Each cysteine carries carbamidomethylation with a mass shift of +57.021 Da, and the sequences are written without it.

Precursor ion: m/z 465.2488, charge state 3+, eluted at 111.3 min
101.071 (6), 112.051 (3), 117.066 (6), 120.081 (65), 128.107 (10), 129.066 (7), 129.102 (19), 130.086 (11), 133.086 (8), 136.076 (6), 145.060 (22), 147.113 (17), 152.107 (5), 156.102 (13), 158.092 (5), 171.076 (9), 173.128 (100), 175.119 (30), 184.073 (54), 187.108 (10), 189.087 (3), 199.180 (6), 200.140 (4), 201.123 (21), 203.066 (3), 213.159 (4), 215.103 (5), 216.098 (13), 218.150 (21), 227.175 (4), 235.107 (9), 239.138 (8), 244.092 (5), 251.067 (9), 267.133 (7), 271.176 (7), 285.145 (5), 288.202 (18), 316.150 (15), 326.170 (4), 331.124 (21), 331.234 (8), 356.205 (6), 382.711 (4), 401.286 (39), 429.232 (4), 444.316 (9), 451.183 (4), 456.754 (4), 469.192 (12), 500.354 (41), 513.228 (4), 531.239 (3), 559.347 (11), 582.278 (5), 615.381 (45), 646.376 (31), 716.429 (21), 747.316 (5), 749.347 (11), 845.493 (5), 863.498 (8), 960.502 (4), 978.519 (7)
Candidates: {"SISGADFTDVLIR": "99%"}
Molecular formula: C61H100N16O21
Calculated mass: 1392.7249 Da
Precursor mass error: -0.2 ppm
Explained intensity: 62%
Backbone bonds with an ion: 9 of 12
Protein's organism: Chlorella vulgaris
Measured neutral mass: 1392.725 Da
Stretches of unproven order: S1-I2, S3-A5
Identified fragments: 175.119 y1 | 288.202 y2 | 401.286 y3 | 500.354 y4 | 615.381 y5 | 716.429 y6 | 863.498 y7 | 978.519 y8 | 201.123 b2 | 531.239 b6 | 158.092 y1-NH3 | 271.176 y2-NH3 | 845.493 y7-H2O | 513.228 b6-H2O | 173.128 a2 | 101.071 int. GA-CO | 117.066 int. SG-CO | 129.066 int. GA | 145.060 int. SG | 187.108 int. DV-CO | 199.180 int. LI-CO | 213.159 int. VL | 215.103 int. DV | 216.098 int. SGA | 227.175 int. LI | 244.092 int. GAD | 316.150 int. TDV | 331.124 int. SGAD | 429.232 int. TDVL | 120.081 F immonium

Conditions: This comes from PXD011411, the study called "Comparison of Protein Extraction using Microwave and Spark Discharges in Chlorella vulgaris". Biological source: Chlorella vulgaris. The study compares protein extraction from the green alga Chlorella vulgaris by classical microwave treatment and by a self-developed spark discharge (plasma), and looks at protein modifications to judge which method is gentler. Proteins were recovered from the supernatant and the pellet, processed either directly after treatment or after 2 h incubation on ice. Sample conditions: material: whole cells; treatment: spark discharge; extract: pellet; time: directly processed. The protease used was trypsin. The instrument was Q Exactive, and the fragmentation method was HCD.